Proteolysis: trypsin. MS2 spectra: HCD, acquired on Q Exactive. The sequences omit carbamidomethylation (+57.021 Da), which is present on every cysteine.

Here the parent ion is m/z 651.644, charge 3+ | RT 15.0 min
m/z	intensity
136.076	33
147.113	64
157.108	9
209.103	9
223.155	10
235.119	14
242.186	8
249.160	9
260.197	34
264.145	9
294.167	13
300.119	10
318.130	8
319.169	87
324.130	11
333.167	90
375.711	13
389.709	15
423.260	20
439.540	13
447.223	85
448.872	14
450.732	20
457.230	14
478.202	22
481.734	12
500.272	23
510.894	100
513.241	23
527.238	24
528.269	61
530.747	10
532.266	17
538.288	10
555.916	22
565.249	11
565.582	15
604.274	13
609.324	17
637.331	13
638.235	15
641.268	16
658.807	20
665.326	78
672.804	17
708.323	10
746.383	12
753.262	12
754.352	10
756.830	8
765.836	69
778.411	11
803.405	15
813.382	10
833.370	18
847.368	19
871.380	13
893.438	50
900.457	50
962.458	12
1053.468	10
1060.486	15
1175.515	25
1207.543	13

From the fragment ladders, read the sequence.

The precursor is at m/z 651.644, its charge is 3+, and its neutral mass is 1951.910 Da.

y series, reading in from the C-terminus, initial value water plus a proton (19.018):
y1 147.113: +128.095 = K
y2 260.197: +113.084 = L/I
y3 423.260: +163.063 = Y
y4 538.288: +115.028 = D
y5 609.324: +71.036 = A
y6 746.383: +137.059 = H
y7 803.405: +57.022 = G
y8 900.457: +97.052 = P
y9 1060.486: +160.029 = C(+57.02)
y10 1175.515: +115.029 = D
What is left from the last y ion to MH+: 777.40 = a gap, not read here

The b series goes from the N-terminus, and its starting value is a proton (1.007):
b2 294.167: +293.160 = tentatively H + R, order unknown
b3 457.230: +163.063 = Y
b4 528.269: +71.039 = A
b5 665.326: +137.057 = H
b6 778.411: +113.085 = L/I
b7 893.438: +115.027 = D
b8 1053.468: +160.030 = C(+57.02)
b10 1207.543: +154.075 = tentatively G + P, order unknown

What the steps support is {293.160}YAHLDCPGHADYLK; they leave the rest open. Read L as L or I.

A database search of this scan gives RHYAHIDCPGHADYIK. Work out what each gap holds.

RH weighs 293.160, for the gap of 293.160.
Total: 1951.911 Da calculated, 1951.910 Da from the precursor.

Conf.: 0.99
Matched peaks:
136.076 imm Y
147.113 y1
209.103 int. AH
242.186 y2-18
260.197 y2
294.167 b2
324.130 int. HAD
333.167 b5^2
389.709 b6^2
423.260 y3
447.223 b7^2
450.732 y8^2
457.230 b3
478.202 int. PGHAD
500.272 a4
527.238 b8^2
528.269 b4
530.747 y9^2
538.288 y4
604.274 b10^2
609.324 y5
637.331 a5
641.268 int. PGHADY
665.326 b5
672.804 b11^2
708.323 b12^2
746.383 y6
756.830 b13-18^2
765.836 b13^2
778.411 b6
803.405 y7
847.368 b14^2
893.438 b7
900.457 y8
1053.468 b8
1060.486 y9
1175.515 y10
1207.543 b10